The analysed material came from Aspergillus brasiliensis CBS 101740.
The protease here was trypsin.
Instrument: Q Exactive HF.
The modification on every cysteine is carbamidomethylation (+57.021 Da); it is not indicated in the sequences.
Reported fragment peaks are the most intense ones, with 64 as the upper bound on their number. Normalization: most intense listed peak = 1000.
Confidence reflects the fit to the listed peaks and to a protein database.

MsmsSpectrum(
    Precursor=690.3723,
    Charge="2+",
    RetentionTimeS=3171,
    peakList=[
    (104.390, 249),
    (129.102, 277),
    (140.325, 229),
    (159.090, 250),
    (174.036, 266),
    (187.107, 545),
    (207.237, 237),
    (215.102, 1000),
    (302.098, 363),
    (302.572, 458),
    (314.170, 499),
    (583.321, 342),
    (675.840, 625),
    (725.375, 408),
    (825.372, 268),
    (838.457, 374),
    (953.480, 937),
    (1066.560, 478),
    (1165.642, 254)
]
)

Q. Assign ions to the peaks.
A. 129.102 y1-H2O | 187.107 a2 | 215.102 b2 | 314.170 b3 | 583.321 y9²⁺ | 725.375 y5 | 838.457 y6 | 953.480 y7 | 1066.560 y8 | 1165.642 y9

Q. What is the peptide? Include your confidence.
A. DVVIDIVCYRK (high)

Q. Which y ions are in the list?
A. y5, y6, y7, y8 and y9.

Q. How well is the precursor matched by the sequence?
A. Theoretical m/z = 690.3712, thus error = +1.6 ppm.